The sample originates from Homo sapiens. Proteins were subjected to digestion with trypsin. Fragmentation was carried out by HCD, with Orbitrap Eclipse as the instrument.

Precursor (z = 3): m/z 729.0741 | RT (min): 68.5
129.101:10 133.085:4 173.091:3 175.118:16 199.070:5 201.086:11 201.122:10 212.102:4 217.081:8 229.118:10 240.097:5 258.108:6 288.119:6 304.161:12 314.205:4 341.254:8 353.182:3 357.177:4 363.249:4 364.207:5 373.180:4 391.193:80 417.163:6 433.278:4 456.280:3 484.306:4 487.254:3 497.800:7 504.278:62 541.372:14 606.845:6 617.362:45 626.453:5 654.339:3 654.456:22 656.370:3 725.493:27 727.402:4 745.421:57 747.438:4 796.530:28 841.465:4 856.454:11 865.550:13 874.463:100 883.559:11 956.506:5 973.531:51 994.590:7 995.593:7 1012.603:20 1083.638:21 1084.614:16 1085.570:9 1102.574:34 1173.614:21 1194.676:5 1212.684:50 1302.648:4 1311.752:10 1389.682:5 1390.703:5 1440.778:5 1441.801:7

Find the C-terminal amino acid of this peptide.
Arginine (R).

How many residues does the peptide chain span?
The peptide has 20 residues.

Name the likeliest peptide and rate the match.
1. KIVSLLAASEAEVEQLLSER: 99%

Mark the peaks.
874.46: y7
391.19: y3
504.28: y4
745.42: y6
973.53: y8
1212.68: b12
617.36: y5
1102.57: y9
796.53: b8
725.49: b7
654.46: b6
1173.61: y10
1083.64: b11
1012.60: b10
175.12: y1
541.37: b5
865.55: b9-H2O
304.16: y2
201.09: internal-EA
883.56: b9
856.45: y7-H2O
229.12: internal-EV
201.12: internal-SL
1311.75: b13
341.25: b3
217.08: internal-SE
497.80: b10-H2O++
995.59: b10-H2O M+1
994.59: b10-H2O
288.12: internal-ASE
606.85: b12++
258.11: internal-EQ
417.16: internal-SEAE
1194.68: b12-H2O
199.07: internal-SE-H2O
364.21: y6-H2O++
1389.68: y12
956.51: y8-NH3
240.10: internal-EQ-H2O
1440.78: b14
357.18: internal-VEQ
841.47: b16++
1302.65: y11
314.21: internal-SLL
363.25: b7++
433.28: b9-H2O++
727.40: y6-H2O
373.18: y3-H2O
173.09: internal-EA-CO
487.25: y4-NH3